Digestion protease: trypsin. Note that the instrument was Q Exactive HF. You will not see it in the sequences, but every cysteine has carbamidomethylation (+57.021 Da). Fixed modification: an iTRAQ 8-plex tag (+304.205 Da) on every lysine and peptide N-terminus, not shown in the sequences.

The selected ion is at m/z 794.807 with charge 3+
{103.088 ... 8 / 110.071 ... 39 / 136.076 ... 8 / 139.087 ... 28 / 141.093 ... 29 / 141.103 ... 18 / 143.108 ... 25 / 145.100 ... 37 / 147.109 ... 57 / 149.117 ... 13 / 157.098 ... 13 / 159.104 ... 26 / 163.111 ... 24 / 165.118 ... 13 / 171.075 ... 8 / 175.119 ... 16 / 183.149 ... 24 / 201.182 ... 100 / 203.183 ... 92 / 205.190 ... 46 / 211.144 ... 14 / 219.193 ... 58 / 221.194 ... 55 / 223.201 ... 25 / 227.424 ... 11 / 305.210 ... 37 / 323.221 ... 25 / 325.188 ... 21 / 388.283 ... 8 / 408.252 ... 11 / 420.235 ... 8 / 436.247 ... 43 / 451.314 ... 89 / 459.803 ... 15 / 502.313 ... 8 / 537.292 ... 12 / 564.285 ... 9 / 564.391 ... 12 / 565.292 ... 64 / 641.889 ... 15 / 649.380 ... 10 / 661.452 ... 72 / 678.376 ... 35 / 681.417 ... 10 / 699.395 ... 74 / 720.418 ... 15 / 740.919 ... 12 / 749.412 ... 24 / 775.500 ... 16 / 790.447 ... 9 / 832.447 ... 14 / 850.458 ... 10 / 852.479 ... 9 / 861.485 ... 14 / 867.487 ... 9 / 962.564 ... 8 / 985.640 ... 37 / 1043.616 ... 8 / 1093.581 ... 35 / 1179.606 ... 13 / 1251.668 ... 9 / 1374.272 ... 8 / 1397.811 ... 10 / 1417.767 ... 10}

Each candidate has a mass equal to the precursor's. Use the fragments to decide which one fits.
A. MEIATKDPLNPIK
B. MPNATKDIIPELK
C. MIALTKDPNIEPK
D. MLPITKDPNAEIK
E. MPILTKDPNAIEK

Candidate A.

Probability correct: 0.99
Fragment matches:
mz,ion
305.210,whole tag
408.252,a1
436.247,b1
451.314,y1
537.292,a2
564.391,y2
565.292,b2
641.889,b6²⁺
649.380,internal TKD
661.452,y3
678.376,b3
699.395,b7²⁺
720.418,internal ATKD
749.412,b4
775.500,y4
832.447,b5-H2O
850.458,b5
852.479,b10-H2O²⁺
861.485,b10²⁺
985.640,y6